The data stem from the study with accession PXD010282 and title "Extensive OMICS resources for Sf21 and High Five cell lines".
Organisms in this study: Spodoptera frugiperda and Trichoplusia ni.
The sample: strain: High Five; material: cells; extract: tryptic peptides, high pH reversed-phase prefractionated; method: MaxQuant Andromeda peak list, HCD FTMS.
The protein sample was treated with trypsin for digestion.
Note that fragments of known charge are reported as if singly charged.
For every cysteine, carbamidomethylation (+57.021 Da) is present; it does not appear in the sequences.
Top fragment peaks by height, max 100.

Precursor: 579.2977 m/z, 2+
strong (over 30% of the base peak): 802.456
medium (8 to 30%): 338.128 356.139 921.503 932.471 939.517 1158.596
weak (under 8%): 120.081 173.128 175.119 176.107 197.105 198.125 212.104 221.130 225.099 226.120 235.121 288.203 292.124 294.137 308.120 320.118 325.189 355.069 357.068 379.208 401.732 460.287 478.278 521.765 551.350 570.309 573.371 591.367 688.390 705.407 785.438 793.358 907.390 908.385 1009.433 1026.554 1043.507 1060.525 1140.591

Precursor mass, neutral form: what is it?
Mass (neutral) 1156.581 Da, computed as (m/z − 1.00728) × 2.

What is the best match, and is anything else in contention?
MSHPNIVGFR
Conf.: 0.99

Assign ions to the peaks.
y1 +R 175.119
y3 +GF 379.208
y4 +V 478.278
y5 +I 591.367
y6 +N 705.407
y7 +P 802.456
y7^2+ 401.732
y8 +H 939.517
y9 +S 1026.554
b3 +MSH 356.139
y7-17 785.438
b3-18 338.128
int. SH-28 197.105
int. PN 212.104
int. SH 225.099
int. HP 235.121
int. PNI 325.189
imm. F 120.081

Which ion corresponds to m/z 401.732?
m/z 401.732 corresponds to y7^2+, i.e. the last 7 residues (PNIVGFR), charge 2+.